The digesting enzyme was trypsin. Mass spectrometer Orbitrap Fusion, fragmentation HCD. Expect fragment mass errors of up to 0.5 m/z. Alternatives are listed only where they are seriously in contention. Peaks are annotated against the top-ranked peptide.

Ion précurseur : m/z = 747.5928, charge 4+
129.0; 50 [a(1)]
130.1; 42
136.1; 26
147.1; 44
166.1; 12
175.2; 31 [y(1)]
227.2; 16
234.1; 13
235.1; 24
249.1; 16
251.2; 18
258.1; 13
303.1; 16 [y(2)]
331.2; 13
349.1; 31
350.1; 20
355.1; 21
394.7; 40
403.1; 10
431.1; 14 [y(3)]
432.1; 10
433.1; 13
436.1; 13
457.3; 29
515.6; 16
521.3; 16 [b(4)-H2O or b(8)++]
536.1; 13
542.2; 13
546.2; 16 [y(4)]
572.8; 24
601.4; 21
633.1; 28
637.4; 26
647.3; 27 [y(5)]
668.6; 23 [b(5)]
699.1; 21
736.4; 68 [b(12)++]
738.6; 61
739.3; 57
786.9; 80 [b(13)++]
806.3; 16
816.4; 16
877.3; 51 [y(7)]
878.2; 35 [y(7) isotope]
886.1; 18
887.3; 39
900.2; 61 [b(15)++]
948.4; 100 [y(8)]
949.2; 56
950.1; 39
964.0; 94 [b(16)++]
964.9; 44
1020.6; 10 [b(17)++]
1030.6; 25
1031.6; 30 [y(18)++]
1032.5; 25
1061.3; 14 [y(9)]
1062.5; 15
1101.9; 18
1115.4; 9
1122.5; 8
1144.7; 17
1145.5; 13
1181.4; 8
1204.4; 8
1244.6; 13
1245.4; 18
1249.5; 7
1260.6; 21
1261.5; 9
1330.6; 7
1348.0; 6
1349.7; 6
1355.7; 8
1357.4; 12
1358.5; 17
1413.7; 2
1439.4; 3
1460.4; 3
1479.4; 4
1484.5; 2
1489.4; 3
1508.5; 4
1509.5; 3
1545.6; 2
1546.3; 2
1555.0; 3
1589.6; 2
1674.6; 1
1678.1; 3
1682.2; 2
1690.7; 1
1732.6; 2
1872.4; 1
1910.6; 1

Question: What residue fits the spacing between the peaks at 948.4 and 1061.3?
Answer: The gap amounts to 112.9; the matching residue is leucine or isoleucine (L/I) at residue mass 113.1.

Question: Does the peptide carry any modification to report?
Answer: No modification to report.

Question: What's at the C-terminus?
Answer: R, that is, arginine.

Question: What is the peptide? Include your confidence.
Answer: RPREEEEDSTIETPEQIADDTDQQR
Est. probability: 99%

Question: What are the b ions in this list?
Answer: b5, b12, b13, b15, b16 and b17.

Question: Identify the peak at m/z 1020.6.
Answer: At m/z 1020.6: b(17)++, corresponding to the first 17 residues (RPREEEEDSTIETPEQI), charge 2+.